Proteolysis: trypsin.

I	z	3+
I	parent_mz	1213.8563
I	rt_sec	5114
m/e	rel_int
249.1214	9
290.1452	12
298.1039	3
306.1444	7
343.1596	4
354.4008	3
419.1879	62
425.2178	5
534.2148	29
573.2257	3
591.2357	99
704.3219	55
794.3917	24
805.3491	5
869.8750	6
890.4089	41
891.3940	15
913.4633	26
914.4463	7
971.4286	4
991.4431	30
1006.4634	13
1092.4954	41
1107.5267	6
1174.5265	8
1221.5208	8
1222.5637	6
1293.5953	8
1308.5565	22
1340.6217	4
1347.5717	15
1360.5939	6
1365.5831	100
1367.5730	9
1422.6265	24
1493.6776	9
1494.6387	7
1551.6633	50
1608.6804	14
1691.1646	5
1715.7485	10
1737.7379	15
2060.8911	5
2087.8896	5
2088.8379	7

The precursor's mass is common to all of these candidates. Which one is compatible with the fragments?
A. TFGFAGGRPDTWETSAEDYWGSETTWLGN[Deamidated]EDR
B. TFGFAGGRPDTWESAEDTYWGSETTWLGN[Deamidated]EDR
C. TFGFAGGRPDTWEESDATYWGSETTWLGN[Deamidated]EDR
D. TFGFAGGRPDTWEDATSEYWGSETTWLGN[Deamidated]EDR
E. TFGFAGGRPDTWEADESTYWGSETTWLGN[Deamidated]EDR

(E)

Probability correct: 99%
Peak identities: 290.15: y2, 419.19: y3, 534.21: y4, 591.24: y5, 704.32: y6, 890.41: y7, 991.44: y8, 1092.50: y9, 1221.52: y10, 1308.56: y11, 1365.58: y12, 1551.66: y13, 249.12: b2, 306.14: b3, 794.39: b8, 1006.46: b10, 1107.53: b11, 1293.60: b12, 1422.63: b13, 1493.68: b14, 1608.68: b15, 1737.74: b16, 573.23: y5-H2O, 1347.57: y12-H2O